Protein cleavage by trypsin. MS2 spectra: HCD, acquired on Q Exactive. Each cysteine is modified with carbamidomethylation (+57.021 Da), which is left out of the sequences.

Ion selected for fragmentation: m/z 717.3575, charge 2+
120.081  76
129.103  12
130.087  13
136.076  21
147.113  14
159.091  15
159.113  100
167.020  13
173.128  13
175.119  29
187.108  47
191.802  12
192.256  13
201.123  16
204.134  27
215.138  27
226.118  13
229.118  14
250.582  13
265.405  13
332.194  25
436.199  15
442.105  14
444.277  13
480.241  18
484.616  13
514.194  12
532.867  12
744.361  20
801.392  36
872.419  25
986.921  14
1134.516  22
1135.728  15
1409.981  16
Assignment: SVLDFAGPEWQGK
Assignment confidence: confident, 99%
Monoisotopic mass: 1432.6987 Da | Error: +1.2 ppm | Bonds covered: 8 of 12
What each peak is:
120.081  76 imm. F
129.103  12 y1-H2O
130.087  13 y1-NH3
136.076  21 ?
147.113  14 y1
159.091  15 imm. W
159.113  100 a2
167.020  13 ?
173.128  13 ?
175.119  29 ?
187.108  47 b2
191.802  12 ?
192.256  13 ?
201.123  16 int(LD-CO)
204.134  27 y2
215.138  27 ?
226.118  13 int(AGP)
229.118  14 int(LD)
250.582  13 ?
265.405  13 ?
332.194  25 y3
436.199  15 ?
442.105  14 ?
444.277  13 ?
480.241  18 ?
484.616  13 ?
514.194  12 ?
532.867  12 ?
744.361  20 y6
801.392  36 y7
872.419  25 y8
986.921  14 ?
1134.516  22 y10
1135.728  15 ?
1409.981  16 ?